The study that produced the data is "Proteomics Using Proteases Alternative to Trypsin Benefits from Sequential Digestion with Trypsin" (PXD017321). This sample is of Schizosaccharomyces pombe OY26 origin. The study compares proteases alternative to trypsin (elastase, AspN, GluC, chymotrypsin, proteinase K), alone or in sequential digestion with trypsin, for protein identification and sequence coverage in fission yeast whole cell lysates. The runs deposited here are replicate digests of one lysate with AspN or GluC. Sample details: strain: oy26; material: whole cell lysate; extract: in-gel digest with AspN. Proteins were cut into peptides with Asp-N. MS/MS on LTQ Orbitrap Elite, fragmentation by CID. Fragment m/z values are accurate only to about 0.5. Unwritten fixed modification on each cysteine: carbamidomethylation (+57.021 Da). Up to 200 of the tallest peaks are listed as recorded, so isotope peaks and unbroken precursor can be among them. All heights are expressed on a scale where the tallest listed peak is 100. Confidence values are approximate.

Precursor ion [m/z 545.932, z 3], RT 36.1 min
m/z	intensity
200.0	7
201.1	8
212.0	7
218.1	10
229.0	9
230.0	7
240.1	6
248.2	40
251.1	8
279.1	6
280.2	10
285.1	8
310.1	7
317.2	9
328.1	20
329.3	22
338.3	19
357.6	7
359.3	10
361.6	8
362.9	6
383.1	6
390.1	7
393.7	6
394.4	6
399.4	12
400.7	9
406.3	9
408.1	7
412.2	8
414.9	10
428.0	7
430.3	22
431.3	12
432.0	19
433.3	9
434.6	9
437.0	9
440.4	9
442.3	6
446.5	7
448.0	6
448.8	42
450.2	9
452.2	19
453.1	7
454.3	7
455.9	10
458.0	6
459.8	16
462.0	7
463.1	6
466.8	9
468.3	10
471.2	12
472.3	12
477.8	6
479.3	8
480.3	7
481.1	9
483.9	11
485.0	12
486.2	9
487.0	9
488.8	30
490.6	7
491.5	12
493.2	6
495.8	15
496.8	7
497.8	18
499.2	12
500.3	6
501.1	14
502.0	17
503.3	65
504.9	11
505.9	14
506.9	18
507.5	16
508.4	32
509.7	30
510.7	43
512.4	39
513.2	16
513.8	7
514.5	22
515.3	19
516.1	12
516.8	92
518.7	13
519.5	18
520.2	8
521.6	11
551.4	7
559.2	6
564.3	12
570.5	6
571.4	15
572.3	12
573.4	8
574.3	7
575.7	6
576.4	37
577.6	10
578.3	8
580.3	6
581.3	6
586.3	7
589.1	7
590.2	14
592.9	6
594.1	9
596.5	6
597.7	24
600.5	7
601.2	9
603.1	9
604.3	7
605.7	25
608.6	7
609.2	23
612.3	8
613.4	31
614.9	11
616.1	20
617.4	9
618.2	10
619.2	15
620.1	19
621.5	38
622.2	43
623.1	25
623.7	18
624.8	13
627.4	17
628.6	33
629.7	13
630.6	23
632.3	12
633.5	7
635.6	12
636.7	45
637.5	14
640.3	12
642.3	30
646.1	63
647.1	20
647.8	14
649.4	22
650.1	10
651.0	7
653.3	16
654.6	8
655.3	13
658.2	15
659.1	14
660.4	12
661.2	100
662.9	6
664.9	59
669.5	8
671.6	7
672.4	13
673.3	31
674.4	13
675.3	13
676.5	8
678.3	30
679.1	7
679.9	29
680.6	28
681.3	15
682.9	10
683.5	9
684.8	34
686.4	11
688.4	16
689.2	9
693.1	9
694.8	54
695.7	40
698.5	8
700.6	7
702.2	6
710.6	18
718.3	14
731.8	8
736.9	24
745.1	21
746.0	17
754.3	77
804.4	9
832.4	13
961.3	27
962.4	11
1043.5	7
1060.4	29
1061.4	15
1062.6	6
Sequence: (ac)-SSESRENEVKAETK (confidence 99%)
Intensity explained: 14%
Backbone bonds with an ion: 9 of 13
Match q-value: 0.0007
Stretches of unproven order: S4-R5, K10-E12, T13-K14
Peak annotations: 248.2: y2 | 459.8: y8^2+ | 576.4: y5 | 577.6: y5 isotope | 589.1: b5 | 646.1: y11^2+ | 694.8: b12^2+ | 710.6: y12^2+ | 718.3: b6 | 754.3: y13^2+ | 804.4: y7 | 832.4: b7 | 961.3: b8 | 962.4: b8 isotope | 1060.4: b9 | 1061.4: b9 isotope